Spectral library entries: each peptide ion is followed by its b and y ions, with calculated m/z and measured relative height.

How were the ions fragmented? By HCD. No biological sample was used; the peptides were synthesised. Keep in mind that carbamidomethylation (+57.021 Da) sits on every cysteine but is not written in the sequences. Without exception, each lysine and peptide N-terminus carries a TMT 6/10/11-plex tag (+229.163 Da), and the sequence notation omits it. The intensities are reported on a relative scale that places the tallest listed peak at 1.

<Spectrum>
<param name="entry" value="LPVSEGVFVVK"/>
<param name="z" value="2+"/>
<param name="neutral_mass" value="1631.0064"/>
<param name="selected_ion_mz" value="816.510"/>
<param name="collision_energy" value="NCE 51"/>
<moz>343.254 376.276 440.307 475.344 539.375 574.413 626.407 721.481 755.450 812.472 911.540</moz>
<I>1.000 0.570 0.170 0.310 0.120 0.100 0.070 0.050 0.080 0.160 0.030</I>
<label>"b1+" "y1+" "b2+" "y2+" "b3+" "y3+" "b4+" "y4+" "b5+" "b6+" "b7+"</label>
</Spectrum>

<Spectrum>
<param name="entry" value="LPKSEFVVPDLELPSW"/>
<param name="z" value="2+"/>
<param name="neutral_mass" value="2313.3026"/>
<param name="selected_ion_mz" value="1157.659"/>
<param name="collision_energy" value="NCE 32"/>
<moz>205.097 292.129 343.254 389.182 502.266 679.926 728.452 785.966 797.565 842.508 907.029 956.472 963.571 1012.098 1013.640 1160.708 1259.776 1358.845 1570.925 1813.051 1926.135</moz>
<I>0.070 0.230 0.150 0.610 0.120 0.910 0.020 0.540 0.020 0.170 1.000 0.050 0.390 0.020 0.060 0.060 0.200 0.490 0.030 0.050 0.030</I>
<label>"y1+" "y2+" "b1+" "y3+" "y4+" "b8++" "b9++" "b10++" "b3+" "b11++" "b12++" "y8+" "b13++" "b14++" "b5+" "b6+" "b7+" "b8+" "b10+" "b12+" "b13+"</label>
</Spectrum>

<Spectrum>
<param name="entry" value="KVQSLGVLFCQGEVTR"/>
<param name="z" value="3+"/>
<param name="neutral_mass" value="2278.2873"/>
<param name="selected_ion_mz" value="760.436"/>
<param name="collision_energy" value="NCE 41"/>
<moz>175.119 276.167 294.218 343.752 375.235 407.781 451.297 504.278 507.839 536.350 561.299 585.884 587.428 642.426 686.497 689.358 715.960 795.976 814.555 849.388 901.587 996.457 1014.671 1053.095 1071.693 1109.541 1170.761 1208.609 1265.631 1283.845 1378.715 1465.747 1593.805 1692.874</moz>
<I>0.170 0.050 0.110 0.120 0.100 0.340 0.360 0.010 0.240 1.000 0.130 0.510 0.100 0.250 0.030 0.100 0.070 0.010 0.050 0.220 0.050 0.300 0.040 0.020 0.130 0.200 0.050 0.040 0.190 0.030 0.050 0.060 0.020 0.040</I>
<label>"y1+" "y2+" "b1++" "b2++" "y3+" "b3++" "b4++" "y4+" "b5++" "b6++" "y5+" "b7++" "b1+" "b8++" "b2+" "y6+" "b9++" "b10++" "b3+" "y7+" "b4+" "y8+" "b5+" "b15++" "b6+" "y9+" "b7+" "y10+" "y11+" "b8+" "y12+" "y13+" "y14+" "y15+"</label>
</Spectrum>

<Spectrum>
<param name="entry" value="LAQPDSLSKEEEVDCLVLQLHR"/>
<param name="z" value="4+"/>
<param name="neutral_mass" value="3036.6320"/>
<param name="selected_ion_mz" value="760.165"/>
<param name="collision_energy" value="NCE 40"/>
<moz>156.593 175.119 312.178 333.706 343.254 385.210 414.291 425.262 542.350 553.320 666.405 699.922 754.430 764.443 765.473 828.964 841.462 878.557 893.485 943.020 954.546 999.038 1000.533 1038.588 1041.578 1042.554 1080.548 1137.090 1142.612 1153.615 1186.625 1248.652 1252.683 1363.738 1381.726</moz>
<I>0.010 0.400 0.160 0.030 0.280 0.010 0.430 0.200 1.000 0.330 0.710 0.170 0.240 0.150 0.520 0.180 0.200 0.150 0.330 0.070 0.050 0.010 0.360 0.150 0.020 0.050 0.110 0.020 0.020 0.110 0.020 0.010 0.030 0.020 0.020</I>
<label>"y2++" "y1+" "y2+" "y5++" "b1+" "y9+++" "b2+" "y3+" "b3+" "y4+" "y5+" "b9++" "b5+" "b10++" "y6+" "b11++" "b6+" "y7+" "b12++" "b13++" "b7+" "y14++" "b14++" "y8+" "b8+" "y15++" "b15++" "b16++" "y17++" "y9+" "b17++" "y19++" "y10+" "b20++" "y11+"</label>
</Spectrum>

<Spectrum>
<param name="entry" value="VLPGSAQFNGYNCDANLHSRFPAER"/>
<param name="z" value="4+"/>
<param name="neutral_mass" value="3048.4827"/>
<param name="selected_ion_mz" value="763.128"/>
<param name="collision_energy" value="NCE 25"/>
<moz>175.119 329.239 431.730 442.323 500.260 556.802 562.930 596.397 617.285 636.292 649.342 674.306 683.429 706.855 723.329 754.466 766.015 786.870 789.694 843.892 882.525 925.424 953.934 1010.956 1029.593 1084.490 1143.636 1148.519 1200.657</moz>
<I>0.054 0.054 0.041 0.581 0.027 0.027 0.041 0.243 0.068 0.068 0.189 0.108 0.676 0.122 0.122 0.662 0.054 0.311 0.041 0.771 0.973 0.351 0.946 1.000 0.149 0.662 0.054 0.081 0.068</I>
<label>"y1+" "b1+" "y7++" "b2+" "y8++" "y9++" "y14+++" "b4+" "y15+++" "y16+++" "y11++" "y17+++" "b5+" "y12++" "y18+++" "b6+" "y19+++" "y13++" "y20+++" "y14++" "b7+" "y15++" "y16++" "y17++" "b8+" "y18++" "b9+" "y19++" "b10+"</label>
</Spectrum>

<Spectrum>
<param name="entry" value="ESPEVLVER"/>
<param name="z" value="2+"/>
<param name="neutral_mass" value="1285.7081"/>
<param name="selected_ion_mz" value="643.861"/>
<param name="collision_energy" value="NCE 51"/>
<moz>175.119 304.162 359.213 403.230 421.243 446.245 516.314 543.298 615.382 672.340 744.425 771.409 841.478 884.493 928.510</moz>
<I>0.900 0.110 0.570 0.060 0.020 0.640 0.060 0.050 0.090 1.000 0.060 0.170 0.030 0.020 0.030</I>
<label>"y1+" "y2+" "b1+" "y3+" "y7++" "b2+" "y4+" "b3+" "y5+" "b4+" "y6+" "b5+" "y7+" "b6+" "y8+"</label>
</Spectrum>